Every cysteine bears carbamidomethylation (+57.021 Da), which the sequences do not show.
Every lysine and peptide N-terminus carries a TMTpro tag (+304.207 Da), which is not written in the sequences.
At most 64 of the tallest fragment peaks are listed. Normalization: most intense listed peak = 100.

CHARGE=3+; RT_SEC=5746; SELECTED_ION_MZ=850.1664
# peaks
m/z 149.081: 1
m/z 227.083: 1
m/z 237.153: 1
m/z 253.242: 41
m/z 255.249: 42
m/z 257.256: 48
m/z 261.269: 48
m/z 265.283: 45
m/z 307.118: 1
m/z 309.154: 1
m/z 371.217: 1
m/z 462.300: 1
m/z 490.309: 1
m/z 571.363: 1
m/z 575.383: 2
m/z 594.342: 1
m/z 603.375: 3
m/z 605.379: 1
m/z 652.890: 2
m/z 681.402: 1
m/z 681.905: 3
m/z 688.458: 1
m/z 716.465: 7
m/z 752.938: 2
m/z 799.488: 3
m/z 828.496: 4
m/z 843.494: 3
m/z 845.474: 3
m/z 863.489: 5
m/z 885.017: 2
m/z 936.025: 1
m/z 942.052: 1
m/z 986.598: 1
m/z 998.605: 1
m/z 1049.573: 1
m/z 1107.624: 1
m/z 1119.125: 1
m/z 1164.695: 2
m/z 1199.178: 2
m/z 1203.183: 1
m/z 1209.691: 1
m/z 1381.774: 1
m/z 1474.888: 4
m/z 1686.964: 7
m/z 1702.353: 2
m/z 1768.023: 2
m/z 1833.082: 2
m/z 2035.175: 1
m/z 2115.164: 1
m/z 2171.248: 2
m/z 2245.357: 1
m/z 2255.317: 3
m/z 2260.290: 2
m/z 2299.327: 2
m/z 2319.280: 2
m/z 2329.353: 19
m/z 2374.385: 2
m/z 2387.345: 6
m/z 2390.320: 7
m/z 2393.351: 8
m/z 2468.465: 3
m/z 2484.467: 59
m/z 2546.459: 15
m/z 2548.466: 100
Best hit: GQILM(ox)PNIGYGSNKK (fairly confident)
Modifications: oxidation on M5 | Chemical formula: C95[13C]21H193N23[15N]6O31S | Calculated mass: 2547.4665 Da | Precursor error: +4.3 ppm | Share of listed intensity explained: 25% | Cleavages seen: 8 of 14 | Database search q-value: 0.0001 | Measured neutral mass: 2547.477 Da
Interpreted peaks: 571.363: y5²⁺ | 652.890: y6²⁺ | 681.402: y7²⁺ | 1474.888: y8 | 843.494: y10²⁺ | 603.375: b3 | 716.465: b4 | 863.489: b5 | 1049.573: b14²⁺ | 845.474: b5-H2O | 462.300: a2 | 575.383: a3 | 2548.466: p

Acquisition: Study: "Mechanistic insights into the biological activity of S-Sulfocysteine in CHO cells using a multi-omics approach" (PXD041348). In terms of species, the sample is from Cricetulus griseus. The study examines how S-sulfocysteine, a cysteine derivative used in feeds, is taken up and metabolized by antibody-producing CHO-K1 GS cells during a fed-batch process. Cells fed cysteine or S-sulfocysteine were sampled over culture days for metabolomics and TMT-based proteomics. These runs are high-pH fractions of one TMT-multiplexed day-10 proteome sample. The sample: run type: fraction series; strain: CHO-K1 GS; material: cells; extract: tryptic peptides, high pH reversed-phase fraction; fraction: fraction 4. Protease for the digest: trypsin. Which instrument? timsTOF Pro.